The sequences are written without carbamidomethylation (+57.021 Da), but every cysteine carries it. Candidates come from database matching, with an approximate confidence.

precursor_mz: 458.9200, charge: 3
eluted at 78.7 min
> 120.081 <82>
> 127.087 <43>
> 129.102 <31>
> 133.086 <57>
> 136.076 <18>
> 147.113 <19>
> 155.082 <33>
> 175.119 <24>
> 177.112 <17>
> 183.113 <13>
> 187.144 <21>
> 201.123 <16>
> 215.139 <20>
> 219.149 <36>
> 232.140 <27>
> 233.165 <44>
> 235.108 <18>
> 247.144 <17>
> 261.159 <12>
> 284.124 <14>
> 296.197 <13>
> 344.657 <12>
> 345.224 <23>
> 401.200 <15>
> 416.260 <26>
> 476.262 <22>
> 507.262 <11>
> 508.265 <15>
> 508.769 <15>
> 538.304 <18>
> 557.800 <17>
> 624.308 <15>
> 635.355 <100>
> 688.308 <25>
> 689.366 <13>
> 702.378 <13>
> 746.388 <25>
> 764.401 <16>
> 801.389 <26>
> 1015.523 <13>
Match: IFVTLLHEM(ox)QK
Chance of being right: 0.99
Also possible: n/a
Bonds covered: 5 of 10; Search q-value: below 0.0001; Precursor neutral mass: 1373.738 Da; Residues the ladder does not order: I1-F2, T4-L5, H7-Q10
Peak labels: {"F immonium": 120.081, "y1-H2O+": 129.102, "y1+": 147.113, "a2+": 233.165, "b2+": 261.159, "y5++": 344.657, "y6++": 401.200, "y8++": 508.265, "y8++ iso1": 508.769, "y9++": 557.800, "y5-CH4SO+": 624.308, "y5+": 688.308, "y6+": 801.389, "y8+": 1015.523}
Probable co-eluting peptide: GPEPPFFK/2 at m/z 459.74, with b2+ 155.082, b3+ 284.124, y4+ 538.304, y5+ 635.355, y6+ 764.401

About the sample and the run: Fecal microbes isolated by differential centrifugation; triflic acid protein extraction, reduction, alkylation, trypsin digestion (or FP-probe streptavidin enrichment); C18 desalting; 4 h nano C18 gradient; Orbitrap Fusion DDA, MS1 120K, MS2 30K. Proteins were digested with trypsin. Which instrument and fragmentation? Orbitrap Fusion and HCD.